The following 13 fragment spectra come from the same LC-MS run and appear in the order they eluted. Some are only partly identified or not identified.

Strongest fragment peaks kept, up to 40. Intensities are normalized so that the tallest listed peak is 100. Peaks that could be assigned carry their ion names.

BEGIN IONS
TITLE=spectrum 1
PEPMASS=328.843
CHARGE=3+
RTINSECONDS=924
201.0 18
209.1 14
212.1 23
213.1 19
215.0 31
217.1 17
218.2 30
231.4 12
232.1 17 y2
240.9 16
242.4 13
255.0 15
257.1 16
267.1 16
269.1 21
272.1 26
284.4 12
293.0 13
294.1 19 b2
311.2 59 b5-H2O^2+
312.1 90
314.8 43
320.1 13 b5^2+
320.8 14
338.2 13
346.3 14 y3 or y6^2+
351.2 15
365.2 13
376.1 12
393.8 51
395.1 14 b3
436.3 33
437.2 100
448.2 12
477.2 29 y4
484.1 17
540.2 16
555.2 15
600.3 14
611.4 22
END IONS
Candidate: RHTIMNGR, probability 60%

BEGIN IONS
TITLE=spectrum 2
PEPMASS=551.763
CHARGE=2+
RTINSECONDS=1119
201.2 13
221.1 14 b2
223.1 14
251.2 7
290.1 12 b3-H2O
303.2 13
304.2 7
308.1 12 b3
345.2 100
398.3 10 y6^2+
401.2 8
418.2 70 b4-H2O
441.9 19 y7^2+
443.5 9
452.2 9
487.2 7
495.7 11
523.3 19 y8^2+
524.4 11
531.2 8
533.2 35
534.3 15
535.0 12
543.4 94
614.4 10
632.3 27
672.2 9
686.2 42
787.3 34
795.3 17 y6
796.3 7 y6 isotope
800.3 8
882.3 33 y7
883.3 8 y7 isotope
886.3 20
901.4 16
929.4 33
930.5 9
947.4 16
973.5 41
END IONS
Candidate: GYSKERYAE, probability 45%

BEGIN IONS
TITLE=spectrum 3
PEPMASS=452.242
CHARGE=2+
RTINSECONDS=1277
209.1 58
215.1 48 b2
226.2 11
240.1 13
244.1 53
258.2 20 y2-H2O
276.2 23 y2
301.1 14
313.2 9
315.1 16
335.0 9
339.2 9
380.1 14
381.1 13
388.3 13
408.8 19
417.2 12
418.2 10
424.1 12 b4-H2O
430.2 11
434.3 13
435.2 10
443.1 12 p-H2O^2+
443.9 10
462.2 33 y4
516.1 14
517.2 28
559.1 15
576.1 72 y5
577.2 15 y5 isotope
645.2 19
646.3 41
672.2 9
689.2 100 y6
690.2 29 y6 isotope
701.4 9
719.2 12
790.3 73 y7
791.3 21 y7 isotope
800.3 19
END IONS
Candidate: LTINGEEK, probability 90%

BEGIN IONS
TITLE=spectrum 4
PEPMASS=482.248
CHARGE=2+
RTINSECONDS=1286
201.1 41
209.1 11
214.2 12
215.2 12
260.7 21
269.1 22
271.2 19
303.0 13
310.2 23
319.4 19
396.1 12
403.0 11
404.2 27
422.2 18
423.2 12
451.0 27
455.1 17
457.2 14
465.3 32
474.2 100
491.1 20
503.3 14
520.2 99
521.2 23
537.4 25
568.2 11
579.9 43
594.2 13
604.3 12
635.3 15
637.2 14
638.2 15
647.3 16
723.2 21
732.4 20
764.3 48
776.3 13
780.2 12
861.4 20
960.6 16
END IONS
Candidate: none found

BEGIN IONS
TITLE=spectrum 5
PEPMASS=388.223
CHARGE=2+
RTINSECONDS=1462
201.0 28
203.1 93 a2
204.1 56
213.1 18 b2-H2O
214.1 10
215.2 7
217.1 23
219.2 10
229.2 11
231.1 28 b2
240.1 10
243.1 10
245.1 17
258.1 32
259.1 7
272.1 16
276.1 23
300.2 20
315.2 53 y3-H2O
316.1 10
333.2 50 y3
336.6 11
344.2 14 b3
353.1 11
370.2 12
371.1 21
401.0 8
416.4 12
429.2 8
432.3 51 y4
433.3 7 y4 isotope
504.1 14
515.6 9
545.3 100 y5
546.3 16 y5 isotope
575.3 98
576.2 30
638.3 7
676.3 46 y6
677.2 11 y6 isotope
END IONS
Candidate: VMIVEGK, probability 85%

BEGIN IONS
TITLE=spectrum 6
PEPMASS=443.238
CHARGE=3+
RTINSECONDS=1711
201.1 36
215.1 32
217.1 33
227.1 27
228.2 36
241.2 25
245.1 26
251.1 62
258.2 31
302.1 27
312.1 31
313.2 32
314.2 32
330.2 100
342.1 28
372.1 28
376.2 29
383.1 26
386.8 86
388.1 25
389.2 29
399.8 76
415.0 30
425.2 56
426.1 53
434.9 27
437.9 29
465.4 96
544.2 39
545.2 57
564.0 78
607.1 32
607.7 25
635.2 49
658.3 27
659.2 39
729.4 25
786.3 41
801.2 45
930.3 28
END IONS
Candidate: unknown

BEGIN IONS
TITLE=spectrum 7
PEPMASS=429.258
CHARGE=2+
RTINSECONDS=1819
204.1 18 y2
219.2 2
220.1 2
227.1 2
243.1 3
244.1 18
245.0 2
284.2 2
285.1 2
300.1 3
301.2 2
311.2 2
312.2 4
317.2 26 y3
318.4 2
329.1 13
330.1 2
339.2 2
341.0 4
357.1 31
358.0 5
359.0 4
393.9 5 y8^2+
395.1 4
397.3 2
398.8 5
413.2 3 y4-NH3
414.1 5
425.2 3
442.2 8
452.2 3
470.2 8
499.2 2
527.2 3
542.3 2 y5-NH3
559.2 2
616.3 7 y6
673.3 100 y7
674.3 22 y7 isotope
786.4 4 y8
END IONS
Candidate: ALGGEIIGK, probability 90%

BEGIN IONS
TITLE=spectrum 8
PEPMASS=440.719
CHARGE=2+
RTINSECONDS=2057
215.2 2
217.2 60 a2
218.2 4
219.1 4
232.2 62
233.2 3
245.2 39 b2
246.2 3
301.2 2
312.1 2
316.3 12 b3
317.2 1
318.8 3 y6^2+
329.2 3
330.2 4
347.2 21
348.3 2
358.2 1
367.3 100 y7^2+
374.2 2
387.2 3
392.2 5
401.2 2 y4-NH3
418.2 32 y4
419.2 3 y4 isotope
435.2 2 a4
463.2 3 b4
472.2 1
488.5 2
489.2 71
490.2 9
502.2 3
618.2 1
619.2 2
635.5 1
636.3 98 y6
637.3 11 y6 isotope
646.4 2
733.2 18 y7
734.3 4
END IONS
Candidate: M(+15.99)PAM(+15.99)TGLK, probability 80%

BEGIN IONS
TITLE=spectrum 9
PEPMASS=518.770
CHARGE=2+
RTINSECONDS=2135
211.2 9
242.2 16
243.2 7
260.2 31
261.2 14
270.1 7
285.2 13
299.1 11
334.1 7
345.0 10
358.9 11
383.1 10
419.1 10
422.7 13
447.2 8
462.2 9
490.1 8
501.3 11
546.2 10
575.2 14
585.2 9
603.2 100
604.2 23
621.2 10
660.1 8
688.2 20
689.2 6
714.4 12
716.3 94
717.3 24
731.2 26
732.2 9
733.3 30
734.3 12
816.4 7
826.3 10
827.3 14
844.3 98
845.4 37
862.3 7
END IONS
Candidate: no peptide assigned

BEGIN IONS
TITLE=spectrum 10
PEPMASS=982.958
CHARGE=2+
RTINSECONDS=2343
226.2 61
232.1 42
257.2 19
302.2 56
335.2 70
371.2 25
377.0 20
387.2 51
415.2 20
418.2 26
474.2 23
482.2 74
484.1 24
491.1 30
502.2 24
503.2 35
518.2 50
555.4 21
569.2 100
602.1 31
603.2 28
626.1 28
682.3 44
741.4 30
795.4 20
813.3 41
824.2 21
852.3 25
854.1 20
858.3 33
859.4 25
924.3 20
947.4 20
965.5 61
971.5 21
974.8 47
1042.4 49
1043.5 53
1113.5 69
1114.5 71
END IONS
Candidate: no peptide assigned

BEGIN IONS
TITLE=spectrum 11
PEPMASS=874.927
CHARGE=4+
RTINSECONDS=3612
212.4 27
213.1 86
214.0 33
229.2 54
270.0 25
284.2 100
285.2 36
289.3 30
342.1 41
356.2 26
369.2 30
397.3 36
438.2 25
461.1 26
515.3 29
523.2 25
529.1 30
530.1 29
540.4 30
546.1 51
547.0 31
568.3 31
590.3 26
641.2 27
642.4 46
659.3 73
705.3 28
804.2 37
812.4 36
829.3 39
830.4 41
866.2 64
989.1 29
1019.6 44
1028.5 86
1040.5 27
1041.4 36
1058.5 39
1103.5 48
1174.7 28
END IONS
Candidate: unknown

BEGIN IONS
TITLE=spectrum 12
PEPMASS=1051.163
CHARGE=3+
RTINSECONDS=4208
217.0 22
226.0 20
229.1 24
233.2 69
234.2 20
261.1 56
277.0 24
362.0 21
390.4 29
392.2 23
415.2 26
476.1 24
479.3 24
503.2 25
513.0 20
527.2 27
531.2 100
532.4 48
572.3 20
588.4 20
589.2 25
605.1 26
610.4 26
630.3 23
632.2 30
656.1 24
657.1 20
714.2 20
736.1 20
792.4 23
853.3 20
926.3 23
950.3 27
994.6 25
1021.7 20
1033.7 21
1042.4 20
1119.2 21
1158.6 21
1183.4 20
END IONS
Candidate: no reliable match

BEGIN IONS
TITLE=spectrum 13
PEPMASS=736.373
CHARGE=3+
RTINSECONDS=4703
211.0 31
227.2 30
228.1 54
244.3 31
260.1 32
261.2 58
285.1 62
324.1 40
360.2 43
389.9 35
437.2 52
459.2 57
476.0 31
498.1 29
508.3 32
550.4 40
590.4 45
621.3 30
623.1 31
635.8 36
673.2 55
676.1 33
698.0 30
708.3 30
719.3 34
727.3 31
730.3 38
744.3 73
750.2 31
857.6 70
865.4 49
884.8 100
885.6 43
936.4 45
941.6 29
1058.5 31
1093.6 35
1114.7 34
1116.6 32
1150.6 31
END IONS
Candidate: no confident match

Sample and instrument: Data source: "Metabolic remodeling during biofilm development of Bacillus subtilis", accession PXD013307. Sample organism: Bacillus subtilis subsp. subtilis NCIB 3610 = ATCC 6051 = DSM 10. Experimental condition: strain: NCIB 3610; material: pellicle biofilm cells; time: 32 h. The digest was prepared with trypsin. Note that fragmentation was by HCD. Fragments were measured at unit resolution, so match them within 0.5 m/z.